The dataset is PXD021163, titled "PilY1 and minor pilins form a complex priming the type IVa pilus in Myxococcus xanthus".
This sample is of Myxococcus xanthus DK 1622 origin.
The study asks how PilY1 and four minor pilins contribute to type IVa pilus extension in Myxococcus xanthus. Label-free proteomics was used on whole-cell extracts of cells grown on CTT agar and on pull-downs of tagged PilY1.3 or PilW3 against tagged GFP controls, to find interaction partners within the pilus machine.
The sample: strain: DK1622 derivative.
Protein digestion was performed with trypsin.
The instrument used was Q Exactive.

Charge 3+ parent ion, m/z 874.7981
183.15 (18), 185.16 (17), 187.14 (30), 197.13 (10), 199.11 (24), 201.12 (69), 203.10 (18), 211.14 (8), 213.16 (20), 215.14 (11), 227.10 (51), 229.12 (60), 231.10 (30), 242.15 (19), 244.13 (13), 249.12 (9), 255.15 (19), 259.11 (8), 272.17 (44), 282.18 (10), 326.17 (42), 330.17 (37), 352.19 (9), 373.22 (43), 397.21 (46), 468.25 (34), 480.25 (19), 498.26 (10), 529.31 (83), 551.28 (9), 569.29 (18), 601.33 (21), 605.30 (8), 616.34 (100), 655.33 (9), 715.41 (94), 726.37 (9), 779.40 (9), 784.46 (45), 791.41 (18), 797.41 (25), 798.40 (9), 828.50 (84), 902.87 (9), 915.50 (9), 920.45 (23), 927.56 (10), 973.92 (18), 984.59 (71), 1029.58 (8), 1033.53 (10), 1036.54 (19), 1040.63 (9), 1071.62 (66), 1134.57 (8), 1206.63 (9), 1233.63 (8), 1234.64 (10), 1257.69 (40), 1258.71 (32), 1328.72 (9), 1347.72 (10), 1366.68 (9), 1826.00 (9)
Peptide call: DLTPEVAAPLGETAWSGVLVSGVTPR (confident)
Calculated monoisotopic mass: 2621.3701 Da; Share of listed intensity explained: 79%; Backbone bonds with an ion: 16 of 25; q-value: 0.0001; Organism: Myxococcus xanthus; Order not fixed by the main ion series: D1-L2, P4-V6, P9-T13, G22-V23, P25-R26
Explained peaks:
183.15 18 internal PL-CO
185.16 17 internal VL-CO
187.14 30 internal LT-CO
197.13 10 internal LT-H2O
199.11 24 internal TP
201.12 69 a2
203.10 18 internal ET-CO
211.14 8 internal PL
213.16 20 internal VL
215.14 11 internal LT
227.10 51 internal PE
229.12 60 b2
231.10 30 internal ET
242.15 19 internal VAA
244.13 13 internal SGV
249.12 9 n/a
255.15 19 y2-NH3
259.11 8 n/a
272.17 44 y2
282.18 10 internal APL
326.17 42 internal PEV
330.17 37 b3
352.19 9 n/a
373.22 43 y3
397.21 46 internal PEVA
468.25 34 internal PEVAA
480.25 19 n/a
498.26 10 internal PLGET
529.31 83 y5
551.28 9 n/a
569.29 18 internal PLGETA
601.33 21 n/a
605.30 8 n/a
616.34 100 y6
655.33 9 b6
715.41 94 y7
726.37 9 b7
779.40 9 b8-H2O
784.46 45 n/a
791.41 18 n/a
797.41 25 b8
798.40 9 n/a
828.50 84 y8
902.87 9 n/a
915.50 9 n/a
920.45 23 n/a
927.56 10 y9
973.92 18 n/a
984.59 71 y10
1029.58 8 n/a
1033.53 10 n/a
1036.54 19 n/a
1040.63 9 n/a
1071.62 66 y11
1134.57 8 n/a
1206.63 9 n/a
1233.63 8 n/a
1234.64 10 n/a
1257.69 40 y12
1258.71 32 n/a
1328.72 9 y13
1347.72 10 n/a
1366.68 9 n/a
1826.00 9 y18